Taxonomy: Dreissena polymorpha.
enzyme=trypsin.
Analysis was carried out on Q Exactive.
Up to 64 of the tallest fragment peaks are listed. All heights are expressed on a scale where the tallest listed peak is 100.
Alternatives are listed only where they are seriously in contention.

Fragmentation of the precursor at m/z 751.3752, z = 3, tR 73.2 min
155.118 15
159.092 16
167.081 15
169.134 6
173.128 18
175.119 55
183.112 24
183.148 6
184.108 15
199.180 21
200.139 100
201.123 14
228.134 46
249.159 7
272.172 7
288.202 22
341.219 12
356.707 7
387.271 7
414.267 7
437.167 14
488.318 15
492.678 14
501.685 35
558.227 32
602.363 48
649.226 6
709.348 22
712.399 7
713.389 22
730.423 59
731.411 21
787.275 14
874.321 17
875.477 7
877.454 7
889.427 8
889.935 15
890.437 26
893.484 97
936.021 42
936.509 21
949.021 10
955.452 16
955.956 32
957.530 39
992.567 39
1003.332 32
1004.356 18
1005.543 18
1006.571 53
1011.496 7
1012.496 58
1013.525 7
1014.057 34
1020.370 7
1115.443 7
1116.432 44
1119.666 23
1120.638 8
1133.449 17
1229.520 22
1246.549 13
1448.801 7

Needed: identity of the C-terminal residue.
R (arginine).

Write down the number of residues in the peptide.
A total of 18 residues.

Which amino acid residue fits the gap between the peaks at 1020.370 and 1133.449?
The gap amounts to 113.079; the matching residue is leucine or isoleucine (L/I) at residue mass 113.084.

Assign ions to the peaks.
y1 175.119
y2 288.202
y3 387.271
y4 488.318
y5 602.363
y6 730.423
y7 893.484
y8 1006.571
y9 1119.666
y12 1448.801
b8 1020.370
b9 1133.449
b10 1246.549
y6-H2O 712.399
y6-NH3 713.389
y6-H2O²⁺ 356.707
y7-H2O 875.477
b5-H2O 649.226
b6-NH3 787.275
b7-H2O²⁺ 437.167
b8-NH3 1003.332
b8-H2O²⁺ 501.685
b9-H2O 1115.443
b9-NH3 1116.432
b9-H2O²⁺ 558.227
b10-NH3 1229.520
int(TV-CO) 173.128
int(TV-H2O) 183.112
int(TV) 201.123

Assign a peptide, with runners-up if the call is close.
QMDYEHSELLLYQNTVLR
Estimated confidence: 99%
Next best: n/a

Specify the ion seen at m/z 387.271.
The peak at m/z 387.271 is the ion y3, which here means the last 3 residues (VLR), charge 1+.